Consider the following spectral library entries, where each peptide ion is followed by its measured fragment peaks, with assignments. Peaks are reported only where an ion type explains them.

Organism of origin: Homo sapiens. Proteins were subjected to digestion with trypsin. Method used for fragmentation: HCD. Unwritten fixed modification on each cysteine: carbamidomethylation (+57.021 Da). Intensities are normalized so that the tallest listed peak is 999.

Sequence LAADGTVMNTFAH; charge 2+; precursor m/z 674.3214
110.072,209 (Imm-H)
120.081,366 (Imm-F)
156.077,405 (y1)
157.134,742 (a2)
185.129,999 (b2)
227.115,207 (y2)
256.165,123 (b3)
258.109,125 (internal AAD)
374.185,187 (y3)
475.232,140 (y4)
589.275,253 (y5)
720.315,470 (y6)
819.382,268 (y7)
977.453,274 (y9)
1092.485,251 (y10)
1145.498,109 (y11-H2O)
1163.513,332 (y11)
1234.567,126 (y12)
Confidence in the match: confident

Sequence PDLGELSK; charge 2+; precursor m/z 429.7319
102.055,90 (Imm-E)
129.103,702 (y1-H2O)
130.087,350 (y1-NH3)
147.113,999 (y1)
185.092,287 (a2)
213.087,485 (b2)
216.134,264 (y2-H2O)
234.145,287 (y2)
300.155,163 (internal LGE)
347.231,160 (y3)
413.241,208 (internal LGEL)
533.292,196 (y5)
646.380,301 (y6)
761.405,538 (y7)
Confidence in the match: confident

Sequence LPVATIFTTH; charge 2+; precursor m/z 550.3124
110.072,535 (Imm-H)
120.081,497 (Imm-F)
156.077,999 (y1)
183.149,288 (a2)
211.144,445 (b2)
257.124,235 (y2)
268.166,285 (internal PVA)
310.214,91 (b3)
358.174,147 (y3)
464.280,106 (b5-H2O)
493.769,251 (y9²⁺)
505.241,313 (y4)
618.323,80 (y5)
719.371,208 (y6)
790.409,608 (y7)
889.469,327 (y8)
Confidence in the match: confident

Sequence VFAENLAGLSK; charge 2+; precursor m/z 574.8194
120.081,840 (Imm-F)
129.103,65 (y1-H2O)
130.087,18 (y1-NH3)
147.113,55 (y1)
173.092,25 (internal AE-CO)
173.129,40 (internal LS-CO)
191.118,92 (internal FA-CO)
200.138,14 (internal NL-CO)
201.088,52 (internal AE)
201.124,12 (internal LS)
216.134,25 (y2-H2O)
219.115,63 (internal FA)
219.149,989 (a2)
228.135,18 (internal NL)
234.146,112 (y2)
244.094,16 (internal EN)
247.144,412 (b2)
315.130,44 (internal AEN)
318.181,88 (b3)
329.182,16 (internal AGLS)
347.229,46 (y3)
348.157,26 (internal FAE)
356.193,21 (internal NLAG)
404.250,191 (y4)
428.213,31 (internal AENL)
451.750,12 (y9²⁺)
475.289,211 (y5)
525.290,13 (y10²⁺)
588.371,86 (y6)
702.416,253 (y7)
813.444,43 (y8-H2O)
831.458,289 (y8)
884.491,45 (y9-H2O)
902.497,999 (y9)
1049.567,196 (y10)
Confidence in the match: confident